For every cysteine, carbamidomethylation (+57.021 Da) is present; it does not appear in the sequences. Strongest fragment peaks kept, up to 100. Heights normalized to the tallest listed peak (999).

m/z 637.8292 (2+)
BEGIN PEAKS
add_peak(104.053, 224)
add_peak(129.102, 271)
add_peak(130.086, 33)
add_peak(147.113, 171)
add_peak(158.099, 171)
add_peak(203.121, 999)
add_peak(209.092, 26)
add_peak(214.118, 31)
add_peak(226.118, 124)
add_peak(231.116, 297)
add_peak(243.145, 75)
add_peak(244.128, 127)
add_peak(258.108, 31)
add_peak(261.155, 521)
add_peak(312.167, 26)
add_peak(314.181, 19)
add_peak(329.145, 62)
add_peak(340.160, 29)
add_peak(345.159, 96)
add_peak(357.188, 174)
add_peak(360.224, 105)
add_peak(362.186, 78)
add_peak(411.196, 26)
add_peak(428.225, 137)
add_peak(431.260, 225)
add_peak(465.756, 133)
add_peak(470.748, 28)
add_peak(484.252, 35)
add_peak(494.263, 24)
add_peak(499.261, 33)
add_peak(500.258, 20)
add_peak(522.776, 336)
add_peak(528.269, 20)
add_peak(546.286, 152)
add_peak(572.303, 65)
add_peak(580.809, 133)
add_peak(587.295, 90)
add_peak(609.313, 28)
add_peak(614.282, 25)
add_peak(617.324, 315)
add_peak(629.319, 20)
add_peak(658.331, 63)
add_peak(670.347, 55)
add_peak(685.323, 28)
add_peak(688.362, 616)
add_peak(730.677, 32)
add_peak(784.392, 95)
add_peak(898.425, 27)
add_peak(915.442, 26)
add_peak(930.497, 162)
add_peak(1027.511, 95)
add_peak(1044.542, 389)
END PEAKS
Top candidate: MVNK[+114.0429]AADAVNK, probability 0.99
Bond coverage: 10 of 10 | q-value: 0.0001 | Taxon: Mus musculus | Measured neutral mass: 1273.644 Da | Stretches of unproven order: none
Ion assignments: y1 +K at 147.113, y2 +N at 261.155, y3 +V at 360.224, y4 +A at 431.260, y5 +D at 546.286, y6 +A at 617.324, y7 +A at 688.362, y8 +K[+114.0429] at 930.497, y8(2+) at 465.756, y9 +N at 1044.542, y9(2+) at 522.776, y10(2+) +V at 572.303, b2 +MV at 231.116, b3 +N at 345.159, b4 +K[+114.0429] at 587.295, b5 +A at 658.331, b8 +ADA at 915.442, y1-H2O at 129.102, y1-NH3 at 130.086, y2-H2O at 243.145, y2-NH3 at 244.128, y7-H2O at 670.347, y9-NH3 at 1027.511, a2 at 203.121, precursor-NH3(2+) at 629.319, int VN at 214.118, int AAD at 258.108, int K[+114.0429]A at 314.181, int AADA at 329.145, int NK[+114.0429] at 357.188, int NK[+114.0429]A at 428.225, int NK[+114.0429]AA at 499.261, imm(M) at 104.053

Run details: The sample was sourced from Mus musculus. Experimental condition: material: macrophages; treatment: vehicle (PBS); extract: K-ε-GG ubiquitin remnant peptide enrichment. Digestion protease: trypsin. Spectra from Q Exactive, fragmentation method HCD.